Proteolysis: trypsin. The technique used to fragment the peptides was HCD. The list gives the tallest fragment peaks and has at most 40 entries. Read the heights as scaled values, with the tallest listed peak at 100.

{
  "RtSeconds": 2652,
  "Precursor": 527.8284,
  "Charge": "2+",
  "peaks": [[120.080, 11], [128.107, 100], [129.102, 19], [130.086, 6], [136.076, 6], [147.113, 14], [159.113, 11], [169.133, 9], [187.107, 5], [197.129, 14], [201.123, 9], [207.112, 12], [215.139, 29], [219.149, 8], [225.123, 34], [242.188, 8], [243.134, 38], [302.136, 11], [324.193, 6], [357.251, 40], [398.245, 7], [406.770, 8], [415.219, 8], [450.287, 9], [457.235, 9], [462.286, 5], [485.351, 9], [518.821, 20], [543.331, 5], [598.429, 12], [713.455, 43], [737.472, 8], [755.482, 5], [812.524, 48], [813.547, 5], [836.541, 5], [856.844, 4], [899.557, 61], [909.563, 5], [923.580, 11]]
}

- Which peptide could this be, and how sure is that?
  (ac)-LSVDLKPLK, probability 0.99

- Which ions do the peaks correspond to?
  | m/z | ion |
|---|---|
| 128.107 | a1 |
| 129.102 | y1-H2O |
| 130.086 | y1-NH3 |
| 147.113 | y1 |
| 159.113 | int. SV-CO |
| 187.107 | int. SV |
| 215.139 | a2 |
| 225.123 | b2-H2O |
| 242.188 | y2-H2O |
| 243.134 | b2 |
| 302.136 | int. SVD |
| 324.193 | b3-H2O |
| 357.251 | y3 |
| 406.770 | y7 2+ |
| 415.219 | int. SVDL |
| 450.287 | y8 2+ |
| 457.235 | b4 |
| 485.351 | y4 |
| 518.821 | precursor-H2O 2+ |
| 598.429 | y5 |
| 713.455 | y6 |
| 812.524 | y7 |
| 899.557 | y8 |

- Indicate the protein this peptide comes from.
  Myosin-binding protein C, slow-type (MYBPC1, Q00872), residues 426 to 434.

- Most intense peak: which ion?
  m/z 128.107 is labelled a1, which refers to the first residue (L), charge 1+, minus CO.

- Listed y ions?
  y1, y3, y4, y5, y6, y7 and y8.